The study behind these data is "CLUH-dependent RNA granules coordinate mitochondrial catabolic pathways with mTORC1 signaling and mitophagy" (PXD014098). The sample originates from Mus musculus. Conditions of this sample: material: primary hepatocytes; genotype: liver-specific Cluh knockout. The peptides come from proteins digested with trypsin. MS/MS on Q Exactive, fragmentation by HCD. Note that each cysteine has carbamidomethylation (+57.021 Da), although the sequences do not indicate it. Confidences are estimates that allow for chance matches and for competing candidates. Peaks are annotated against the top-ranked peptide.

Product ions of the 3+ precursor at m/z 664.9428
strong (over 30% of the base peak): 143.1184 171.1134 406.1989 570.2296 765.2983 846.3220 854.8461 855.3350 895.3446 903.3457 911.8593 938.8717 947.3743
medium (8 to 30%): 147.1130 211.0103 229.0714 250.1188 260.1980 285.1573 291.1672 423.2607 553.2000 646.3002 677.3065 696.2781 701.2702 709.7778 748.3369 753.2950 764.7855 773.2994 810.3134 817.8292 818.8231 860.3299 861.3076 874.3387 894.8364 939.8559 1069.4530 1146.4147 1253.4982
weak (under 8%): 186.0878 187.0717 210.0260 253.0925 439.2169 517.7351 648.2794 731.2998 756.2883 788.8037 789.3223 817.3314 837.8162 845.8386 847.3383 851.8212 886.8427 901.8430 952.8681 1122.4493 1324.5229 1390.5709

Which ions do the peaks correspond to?
143.1184 a2, 171.1134 b2, 186.0878 y2-H2O, 187.0717 y2-NH3, 253.0925 internal-HD, 285.1573 b3, 553.2000 y5-NH3, 570.2296 y5, 701.2702 y6, 764.7855 y13-NH3²⁺, 773.2994 y13²⁺, 845.8386 y14-H2O²⁺, 846.3220 y14-NH3²⁺, 854.8461 y14²⁺, 861.3076 y7, 903.3457 y15-NH3²⁺, 911.8593 y15²⁺, 938.8717 y16-NH3²⁺, 947.3743 y16²⁺, 1146.4147 y10

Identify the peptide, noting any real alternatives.
VANYQRDGPMCMHDNQG
ID confidence: 99%

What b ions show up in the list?
b2 and b3.

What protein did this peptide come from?
Catalase (Cat, P24270), residues 383 to 399.

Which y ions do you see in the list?
y5, y6, y7, y10, y13, y14, y15 and y16.

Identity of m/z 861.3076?
The peak at m/z 861.3076 belongs to y7, i.e. the last 7 residues (CMHDNQG), charge 1+.